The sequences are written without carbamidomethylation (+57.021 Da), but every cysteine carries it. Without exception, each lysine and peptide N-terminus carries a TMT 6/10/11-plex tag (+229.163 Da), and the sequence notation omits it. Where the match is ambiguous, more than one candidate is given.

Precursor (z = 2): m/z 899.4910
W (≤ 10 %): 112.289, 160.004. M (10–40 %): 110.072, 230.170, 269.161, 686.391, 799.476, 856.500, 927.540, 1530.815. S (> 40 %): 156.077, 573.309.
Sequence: IDDLLGALSSLSDLH
Confidence: secure
PTMs: only the fixed ones; Molecular formula: C76[13C]4H133N18[15N]O27; Explained intensity: 91%; Cleavages seen: 7 of 14; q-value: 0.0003; Protein match: Hemoglobin, alpha adult 2 isoform X1 (hbaa2, A0AC58IQ12); Precursor neutral mass: 1796.967 Da; Cleavage: one end was not made by the enzyme; Order taken from the database: I1-D3, L8-D13
Labelled peaks:
110.072 imm H
156.077 y1
230.170 whole tag
269.161 y2
573.309 b3
686.391 b4
799.476 b5
856.500 b6
927.540 b7

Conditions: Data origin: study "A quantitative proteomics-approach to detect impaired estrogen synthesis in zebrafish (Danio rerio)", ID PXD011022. Source species: Danio rerio. Peptides were produced with trypsin as the protease. The spectra were recorded on Q Exactive.